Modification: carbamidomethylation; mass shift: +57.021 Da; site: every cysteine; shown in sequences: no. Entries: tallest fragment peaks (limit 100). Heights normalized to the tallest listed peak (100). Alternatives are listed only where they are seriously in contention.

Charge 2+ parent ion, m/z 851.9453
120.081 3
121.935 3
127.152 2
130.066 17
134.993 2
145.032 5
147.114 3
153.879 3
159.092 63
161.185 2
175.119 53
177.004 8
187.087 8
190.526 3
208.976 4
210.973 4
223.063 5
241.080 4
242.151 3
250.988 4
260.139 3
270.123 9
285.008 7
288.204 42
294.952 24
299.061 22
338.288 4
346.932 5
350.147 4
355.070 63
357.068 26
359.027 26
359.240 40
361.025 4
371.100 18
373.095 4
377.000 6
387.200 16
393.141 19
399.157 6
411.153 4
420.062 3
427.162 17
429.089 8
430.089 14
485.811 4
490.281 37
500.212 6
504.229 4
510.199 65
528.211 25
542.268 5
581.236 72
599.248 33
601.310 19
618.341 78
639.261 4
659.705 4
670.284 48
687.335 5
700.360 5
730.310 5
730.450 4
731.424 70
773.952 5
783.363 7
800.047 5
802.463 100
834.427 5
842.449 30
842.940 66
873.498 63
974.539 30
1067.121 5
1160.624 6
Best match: QRQEWTAAIQMAIR as its M+1 isotope
Est. probability: 0.90
Competing matches: none found
PTMs: none
Monoisotopic mass: 1700.8781 Da
From protein: Differentially expressed in FDCP 6 homolog (DEF6, Q9H4E7)
Residues: 299-312
Order not shown by the fragments: Q1-E4
Peak annotations:
802.463	y7
618.341	y5
731.424	y6
842.940	parent-NH3++
159.092	immonium W
873.498	y8
175.119	y1
288.204	y2
359.240	y3
490.281	y4
974.539	y9
842.449	parent-H2O++
601.310	y5-NH3
1160.624	y10
700.360	y12-H2O++
542.268	b4
242.151	internal IQ

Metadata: The sample comes from Homo sapiens. Enzymatic digestion was performed using trypsin. The method of fragmentation was HCD.